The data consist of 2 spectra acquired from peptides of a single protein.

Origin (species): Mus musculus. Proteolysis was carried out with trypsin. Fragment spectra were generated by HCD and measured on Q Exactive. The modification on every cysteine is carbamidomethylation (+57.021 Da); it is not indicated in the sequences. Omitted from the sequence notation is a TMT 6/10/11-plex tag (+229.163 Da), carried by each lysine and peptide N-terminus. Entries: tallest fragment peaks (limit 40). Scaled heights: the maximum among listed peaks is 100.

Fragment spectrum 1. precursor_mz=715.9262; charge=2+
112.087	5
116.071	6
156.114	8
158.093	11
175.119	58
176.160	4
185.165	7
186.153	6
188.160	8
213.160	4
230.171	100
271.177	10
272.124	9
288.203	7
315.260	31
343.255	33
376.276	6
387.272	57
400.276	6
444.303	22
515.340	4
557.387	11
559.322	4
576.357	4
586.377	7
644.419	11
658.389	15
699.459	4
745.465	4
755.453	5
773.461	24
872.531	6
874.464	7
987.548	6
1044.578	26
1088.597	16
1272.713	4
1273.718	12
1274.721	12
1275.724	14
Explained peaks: 175.119 y1, 288.203 y2, 387.272 y3, 559.322 y5, 658.389 y6, 874.464 y8, 987.548 y9, 1088.597 y10, 343.255 b1, 444.303 b2, 557.387 b3, 644.419 b4, 773.461 b5, 872.531 b6, 1044.578 b8, 158.093 y1-NH3, 271.177 y2-NH3, 755.453 b5-H2O, 315.260 a1, 745.465 a5, 185.165 int VL-CO, 213.160 int VL, 272.124 int VGD, 112.087 imm(R-NH3), 230.171 intact tag
Sequence: ITLSQ[Deamidated]VGDVLR, near certain

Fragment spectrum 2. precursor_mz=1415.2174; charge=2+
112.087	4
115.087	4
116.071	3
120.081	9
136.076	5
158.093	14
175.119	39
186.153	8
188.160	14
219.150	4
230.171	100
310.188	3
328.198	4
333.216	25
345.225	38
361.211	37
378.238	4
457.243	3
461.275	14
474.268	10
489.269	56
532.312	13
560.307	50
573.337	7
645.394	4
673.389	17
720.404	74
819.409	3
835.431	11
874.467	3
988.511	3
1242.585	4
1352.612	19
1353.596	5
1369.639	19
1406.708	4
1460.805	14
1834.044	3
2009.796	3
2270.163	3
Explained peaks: 175.119 y1, 345.225 y3, 474.268 y4, 573.337 y5, 720.404 y6, 835.431 y7, 1369.639 y12, 361.211 b1, 489.269 b2, 560.307 b3, 673.389 b4, 874.467 b6, 988.511 b7, 1460.805 b9, 158.093 y1-NH3, 328.198 y3-NH3, 457.243 y4-NH3, 1352.612 y12-NH3, 333.216 a1, 461.275 a2, 532.312 a3, 645.394 a4, 1406.708 p-NH3++, 112.087 imm(R-NH3), 120.081 imm(F), 136.076 imm(Y), 230.171 intact tag
Sequence: MQAISNNKDQGGYEDFVEGLR, near certain

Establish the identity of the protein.
Myosin light chain 1/3, skeletal muscle isoform (Myl1, P05977).

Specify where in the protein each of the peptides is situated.
ITLSQVGDVLR (64-74), MQAISNNKDQGGYEDFVEGLR (111-131).

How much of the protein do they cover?
32 of its 188 residues (17%).